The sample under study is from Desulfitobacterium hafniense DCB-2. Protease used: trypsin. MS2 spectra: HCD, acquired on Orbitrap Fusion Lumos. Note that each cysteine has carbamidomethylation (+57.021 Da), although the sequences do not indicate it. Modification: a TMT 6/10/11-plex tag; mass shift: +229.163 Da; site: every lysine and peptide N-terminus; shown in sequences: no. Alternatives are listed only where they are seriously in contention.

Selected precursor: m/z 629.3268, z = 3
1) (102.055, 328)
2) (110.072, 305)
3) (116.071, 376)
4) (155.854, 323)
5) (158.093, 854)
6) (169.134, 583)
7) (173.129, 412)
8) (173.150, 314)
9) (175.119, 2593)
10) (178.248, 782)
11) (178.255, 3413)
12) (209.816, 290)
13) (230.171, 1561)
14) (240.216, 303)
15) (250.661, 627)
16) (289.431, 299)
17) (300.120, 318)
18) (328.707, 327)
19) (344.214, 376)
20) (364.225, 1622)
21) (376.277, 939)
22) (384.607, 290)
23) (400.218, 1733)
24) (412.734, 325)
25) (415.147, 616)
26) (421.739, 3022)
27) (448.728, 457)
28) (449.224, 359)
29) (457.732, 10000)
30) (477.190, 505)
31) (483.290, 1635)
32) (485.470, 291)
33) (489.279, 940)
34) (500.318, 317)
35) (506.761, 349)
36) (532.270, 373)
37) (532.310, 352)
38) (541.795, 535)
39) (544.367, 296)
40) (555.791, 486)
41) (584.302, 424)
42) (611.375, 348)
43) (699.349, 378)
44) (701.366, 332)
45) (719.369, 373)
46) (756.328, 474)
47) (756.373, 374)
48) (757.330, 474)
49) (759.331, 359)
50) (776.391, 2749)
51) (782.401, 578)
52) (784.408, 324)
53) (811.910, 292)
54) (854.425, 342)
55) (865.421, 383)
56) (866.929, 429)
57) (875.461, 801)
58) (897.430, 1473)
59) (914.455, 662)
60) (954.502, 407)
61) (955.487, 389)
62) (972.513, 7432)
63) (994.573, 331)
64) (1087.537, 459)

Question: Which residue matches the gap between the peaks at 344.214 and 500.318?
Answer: The distance between the peaks is 156.104, which fits the residue mass of arginine (R), 156.101.

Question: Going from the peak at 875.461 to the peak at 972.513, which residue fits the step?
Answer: The observed gap, 97.052, agrees with the residue mass of proline (P), 97.053.

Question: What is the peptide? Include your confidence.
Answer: NRPSDDPVGTENSLR, near certain

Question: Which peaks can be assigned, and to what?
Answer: 102.055 = imm(E); 158.093 = y1-NH3; 175.119 = y1; 230.171 = whole tag; 250.661 = b2²⁺; 300.120 = int PSD; 344.214 = b1; 400.218 = b5²⁺; 415.147 = int PSDD; 448.728 = b6-H2O²⁺; 457.732 = b6²⁺; 483.290 = b2-NH3; 489.279 = y4; 500.318 = b2; 555.791 = b8²⁺; 584.302 = b9²⁺; 699.349 = b11²⁺; 719.369 = y6; 756.373 = b12²⁺; 776.391 = y7; 782.401 = b5-NH3; 875.461 = y8; 897.430 = b6-NH3; 914.455 = b6; 954.502 = y9-H2O; 955.487 = y9-NH3; 972.513 = y9; 1087.537 = y10

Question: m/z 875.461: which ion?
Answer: What appears at m/z 875.461 is y8, namely the last 8 residues (VGTENSLR), charge 1+.

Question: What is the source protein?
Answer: Flagellar hook-associated protein 3 (Dhaf_4194, B8FTV9), residues 37 to 51.

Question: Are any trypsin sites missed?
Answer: No site was missed.